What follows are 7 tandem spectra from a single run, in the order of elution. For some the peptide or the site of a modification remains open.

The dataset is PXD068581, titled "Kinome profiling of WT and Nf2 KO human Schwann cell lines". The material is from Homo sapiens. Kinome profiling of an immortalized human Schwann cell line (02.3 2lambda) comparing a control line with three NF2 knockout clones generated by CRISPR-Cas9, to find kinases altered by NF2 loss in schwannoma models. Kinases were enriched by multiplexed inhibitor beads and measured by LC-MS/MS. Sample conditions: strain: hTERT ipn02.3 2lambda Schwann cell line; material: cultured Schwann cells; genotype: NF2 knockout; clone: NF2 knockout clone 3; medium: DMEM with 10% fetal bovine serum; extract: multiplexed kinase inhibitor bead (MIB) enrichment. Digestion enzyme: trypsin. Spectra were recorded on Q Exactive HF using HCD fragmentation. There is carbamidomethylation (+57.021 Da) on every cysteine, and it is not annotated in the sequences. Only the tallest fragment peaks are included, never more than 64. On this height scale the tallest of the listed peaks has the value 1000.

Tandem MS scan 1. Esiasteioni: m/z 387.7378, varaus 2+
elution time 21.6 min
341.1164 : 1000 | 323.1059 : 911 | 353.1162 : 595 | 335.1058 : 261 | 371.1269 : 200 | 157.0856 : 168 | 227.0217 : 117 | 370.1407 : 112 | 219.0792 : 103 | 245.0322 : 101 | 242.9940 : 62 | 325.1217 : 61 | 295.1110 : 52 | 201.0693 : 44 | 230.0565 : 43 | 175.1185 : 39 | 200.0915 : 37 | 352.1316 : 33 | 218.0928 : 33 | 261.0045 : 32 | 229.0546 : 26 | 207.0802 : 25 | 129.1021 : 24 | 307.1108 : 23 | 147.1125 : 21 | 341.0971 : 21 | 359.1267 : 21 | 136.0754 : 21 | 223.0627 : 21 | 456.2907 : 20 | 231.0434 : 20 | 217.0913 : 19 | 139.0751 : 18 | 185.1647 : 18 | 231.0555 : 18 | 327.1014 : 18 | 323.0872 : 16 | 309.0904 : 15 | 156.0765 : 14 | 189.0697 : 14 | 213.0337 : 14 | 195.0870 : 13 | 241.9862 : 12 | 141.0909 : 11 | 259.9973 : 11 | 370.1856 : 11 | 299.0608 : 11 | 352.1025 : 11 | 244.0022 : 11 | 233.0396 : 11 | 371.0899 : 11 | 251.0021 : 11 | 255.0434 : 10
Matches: no reliable match
Neutral mass: 773.461 Da

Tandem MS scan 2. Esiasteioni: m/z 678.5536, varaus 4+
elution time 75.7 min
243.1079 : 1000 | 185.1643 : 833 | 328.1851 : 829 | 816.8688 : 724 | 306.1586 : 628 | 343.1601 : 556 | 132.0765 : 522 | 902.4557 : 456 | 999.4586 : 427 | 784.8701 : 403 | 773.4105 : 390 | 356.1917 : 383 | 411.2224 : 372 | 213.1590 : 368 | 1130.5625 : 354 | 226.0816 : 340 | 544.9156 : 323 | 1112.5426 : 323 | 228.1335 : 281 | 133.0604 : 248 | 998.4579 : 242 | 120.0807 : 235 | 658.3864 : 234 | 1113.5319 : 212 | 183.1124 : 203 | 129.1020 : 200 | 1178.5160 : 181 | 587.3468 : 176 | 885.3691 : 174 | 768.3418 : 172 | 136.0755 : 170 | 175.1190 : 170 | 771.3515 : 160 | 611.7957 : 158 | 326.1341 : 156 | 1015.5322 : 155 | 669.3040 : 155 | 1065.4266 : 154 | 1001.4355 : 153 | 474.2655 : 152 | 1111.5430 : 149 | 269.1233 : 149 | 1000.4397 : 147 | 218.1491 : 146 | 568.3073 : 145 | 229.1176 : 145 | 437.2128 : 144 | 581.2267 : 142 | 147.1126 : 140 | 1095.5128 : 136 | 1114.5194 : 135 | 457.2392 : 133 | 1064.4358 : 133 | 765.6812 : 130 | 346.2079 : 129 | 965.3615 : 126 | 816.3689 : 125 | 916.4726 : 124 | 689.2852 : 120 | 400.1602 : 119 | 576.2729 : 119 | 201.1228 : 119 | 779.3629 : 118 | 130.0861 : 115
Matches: {"DFHPSDHTELEEYRPEFSNFSK": 0.30}
Neutral mass: 2710.185 Da
Annotated peaks:
- 998.4579: y16-NH3++
- 120.0807: imm F
- 129.1020: y1-H2O
- 136.0755: imm Y
- 771.3515: y19+++
- 1111.5430: y9
- 147.1126: y1
- 400.1602: b3
- 130.0861: y1-NH3
Probably mixed in: LNDLEDALQQAK, 2+, precursor 679.35. Ions: y2 218.1491, b2 228.1335, b3 343.1601, y3 346.2079, y4 474.2655, y5 587.3468, y6 658.3864, y7 773.4105, y8 902.4557, y10 1130.5625

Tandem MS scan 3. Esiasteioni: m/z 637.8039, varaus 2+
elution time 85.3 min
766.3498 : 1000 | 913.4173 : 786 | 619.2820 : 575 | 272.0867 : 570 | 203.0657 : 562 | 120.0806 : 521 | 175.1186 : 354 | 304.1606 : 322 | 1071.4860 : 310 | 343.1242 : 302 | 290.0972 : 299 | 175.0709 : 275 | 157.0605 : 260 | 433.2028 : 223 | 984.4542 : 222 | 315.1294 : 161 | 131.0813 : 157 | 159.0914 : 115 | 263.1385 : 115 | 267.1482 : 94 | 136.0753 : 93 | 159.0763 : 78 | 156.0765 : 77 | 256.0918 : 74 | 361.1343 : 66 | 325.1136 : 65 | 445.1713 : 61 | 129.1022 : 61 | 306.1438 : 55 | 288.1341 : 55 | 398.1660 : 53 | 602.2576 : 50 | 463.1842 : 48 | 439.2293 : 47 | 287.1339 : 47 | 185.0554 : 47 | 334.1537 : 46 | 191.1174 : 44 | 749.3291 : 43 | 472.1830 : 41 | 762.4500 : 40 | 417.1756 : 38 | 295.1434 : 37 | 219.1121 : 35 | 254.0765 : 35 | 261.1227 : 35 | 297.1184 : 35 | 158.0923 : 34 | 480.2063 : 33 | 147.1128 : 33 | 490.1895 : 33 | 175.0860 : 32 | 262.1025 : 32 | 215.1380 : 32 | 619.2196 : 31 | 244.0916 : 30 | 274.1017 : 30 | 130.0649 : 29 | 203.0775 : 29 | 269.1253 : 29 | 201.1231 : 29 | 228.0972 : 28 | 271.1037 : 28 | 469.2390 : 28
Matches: unknown
Neutral mass: 1273.593 Da
A peptide near this m/z would explain some peaks: SDSAFFWEER, 2+, precursor 637.28. Ions: y1 175.1186, b2 203.0657, b3 290.0972, y2 304.1606, b4 361.1343, y3 433.2028, y4 619.2820, y5 766.3498, y6 913.4173, y7 984.4542, y8 1071.4860

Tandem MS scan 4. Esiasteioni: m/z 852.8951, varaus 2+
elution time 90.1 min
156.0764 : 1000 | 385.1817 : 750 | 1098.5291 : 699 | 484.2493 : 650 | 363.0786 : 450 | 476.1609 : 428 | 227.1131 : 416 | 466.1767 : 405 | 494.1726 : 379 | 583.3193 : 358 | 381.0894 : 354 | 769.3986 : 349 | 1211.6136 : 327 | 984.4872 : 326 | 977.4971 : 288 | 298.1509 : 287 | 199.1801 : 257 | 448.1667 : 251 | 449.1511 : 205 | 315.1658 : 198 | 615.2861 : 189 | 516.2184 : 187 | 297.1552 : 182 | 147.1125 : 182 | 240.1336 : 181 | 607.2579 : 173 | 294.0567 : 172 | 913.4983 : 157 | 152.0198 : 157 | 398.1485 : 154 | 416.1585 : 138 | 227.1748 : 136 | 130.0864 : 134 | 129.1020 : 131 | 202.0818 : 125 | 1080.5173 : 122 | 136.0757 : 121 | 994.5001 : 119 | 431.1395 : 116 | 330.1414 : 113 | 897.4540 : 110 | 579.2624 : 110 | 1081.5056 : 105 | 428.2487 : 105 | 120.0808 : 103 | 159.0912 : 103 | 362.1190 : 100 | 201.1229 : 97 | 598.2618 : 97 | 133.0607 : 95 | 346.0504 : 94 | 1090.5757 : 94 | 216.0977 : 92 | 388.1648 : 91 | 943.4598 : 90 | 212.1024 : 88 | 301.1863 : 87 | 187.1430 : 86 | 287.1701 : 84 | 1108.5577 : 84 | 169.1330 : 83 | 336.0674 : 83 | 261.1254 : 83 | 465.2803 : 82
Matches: no confident match
Neutral mass: 1703.776 Da

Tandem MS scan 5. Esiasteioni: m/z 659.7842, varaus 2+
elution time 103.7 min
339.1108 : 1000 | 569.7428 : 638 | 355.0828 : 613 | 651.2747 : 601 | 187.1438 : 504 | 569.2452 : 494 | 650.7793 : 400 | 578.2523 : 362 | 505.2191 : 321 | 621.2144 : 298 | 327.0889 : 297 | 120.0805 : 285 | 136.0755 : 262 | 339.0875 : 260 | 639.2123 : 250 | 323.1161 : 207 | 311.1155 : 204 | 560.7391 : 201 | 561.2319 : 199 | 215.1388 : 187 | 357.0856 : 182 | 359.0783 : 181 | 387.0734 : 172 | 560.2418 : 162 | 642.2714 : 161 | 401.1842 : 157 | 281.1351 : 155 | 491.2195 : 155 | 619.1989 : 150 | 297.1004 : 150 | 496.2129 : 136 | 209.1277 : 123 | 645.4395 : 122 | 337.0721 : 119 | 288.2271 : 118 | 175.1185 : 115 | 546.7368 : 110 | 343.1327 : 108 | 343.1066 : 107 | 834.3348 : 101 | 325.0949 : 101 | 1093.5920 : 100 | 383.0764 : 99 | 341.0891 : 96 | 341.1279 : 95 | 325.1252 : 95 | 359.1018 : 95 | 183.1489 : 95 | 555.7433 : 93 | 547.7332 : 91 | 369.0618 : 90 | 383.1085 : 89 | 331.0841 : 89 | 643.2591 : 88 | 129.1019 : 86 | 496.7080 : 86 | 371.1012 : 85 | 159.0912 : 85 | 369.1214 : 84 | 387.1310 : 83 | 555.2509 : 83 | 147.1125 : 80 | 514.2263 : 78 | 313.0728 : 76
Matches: no confident match
Neutral mass: 1317.554 Da

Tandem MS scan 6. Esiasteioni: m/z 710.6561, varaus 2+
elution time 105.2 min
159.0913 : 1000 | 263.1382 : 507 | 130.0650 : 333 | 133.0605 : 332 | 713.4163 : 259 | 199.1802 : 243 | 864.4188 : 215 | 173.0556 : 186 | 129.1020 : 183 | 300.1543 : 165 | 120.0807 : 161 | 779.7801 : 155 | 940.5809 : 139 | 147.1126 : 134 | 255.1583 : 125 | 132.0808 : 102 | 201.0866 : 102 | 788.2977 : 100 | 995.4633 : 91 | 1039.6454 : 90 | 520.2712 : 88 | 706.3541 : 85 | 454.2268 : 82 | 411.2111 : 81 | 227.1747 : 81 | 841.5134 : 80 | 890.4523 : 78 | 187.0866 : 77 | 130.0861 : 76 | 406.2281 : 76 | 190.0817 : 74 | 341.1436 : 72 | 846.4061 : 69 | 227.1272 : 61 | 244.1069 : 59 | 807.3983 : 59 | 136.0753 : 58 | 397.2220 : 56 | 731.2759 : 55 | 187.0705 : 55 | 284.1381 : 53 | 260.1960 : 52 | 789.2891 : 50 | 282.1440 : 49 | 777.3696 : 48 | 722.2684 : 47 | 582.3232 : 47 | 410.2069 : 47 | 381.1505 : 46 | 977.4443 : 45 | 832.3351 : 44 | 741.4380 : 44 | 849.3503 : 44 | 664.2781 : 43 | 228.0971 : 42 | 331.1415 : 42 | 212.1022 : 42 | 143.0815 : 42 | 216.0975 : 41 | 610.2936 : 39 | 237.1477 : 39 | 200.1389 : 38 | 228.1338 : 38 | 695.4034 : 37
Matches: unidentified
Neutral mass: 1419.298 Da

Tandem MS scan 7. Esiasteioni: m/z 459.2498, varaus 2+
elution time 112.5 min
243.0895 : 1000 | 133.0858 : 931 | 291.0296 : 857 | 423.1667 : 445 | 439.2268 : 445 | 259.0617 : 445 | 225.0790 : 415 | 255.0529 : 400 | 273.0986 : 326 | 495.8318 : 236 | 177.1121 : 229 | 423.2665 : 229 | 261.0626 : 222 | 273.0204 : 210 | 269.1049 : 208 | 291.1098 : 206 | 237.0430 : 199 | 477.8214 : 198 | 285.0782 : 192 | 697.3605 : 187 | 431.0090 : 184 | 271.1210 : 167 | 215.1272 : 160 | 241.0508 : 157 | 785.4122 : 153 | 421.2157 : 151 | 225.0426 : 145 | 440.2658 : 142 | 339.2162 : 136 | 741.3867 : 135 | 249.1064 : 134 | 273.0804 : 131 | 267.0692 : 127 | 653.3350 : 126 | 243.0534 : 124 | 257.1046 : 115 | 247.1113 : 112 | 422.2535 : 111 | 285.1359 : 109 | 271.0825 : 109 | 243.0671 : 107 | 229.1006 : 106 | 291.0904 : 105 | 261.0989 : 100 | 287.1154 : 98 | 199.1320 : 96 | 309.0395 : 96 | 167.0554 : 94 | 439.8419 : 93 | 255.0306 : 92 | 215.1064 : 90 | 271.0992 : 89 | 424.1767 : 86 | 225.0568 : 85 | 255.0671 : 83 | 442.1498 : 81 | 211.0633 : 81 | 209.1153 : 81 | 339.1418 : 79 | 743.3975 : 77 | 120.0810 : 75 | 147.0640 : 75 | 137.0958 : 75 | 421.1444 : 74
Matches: no confident match
Neutral mass: 916.485 Da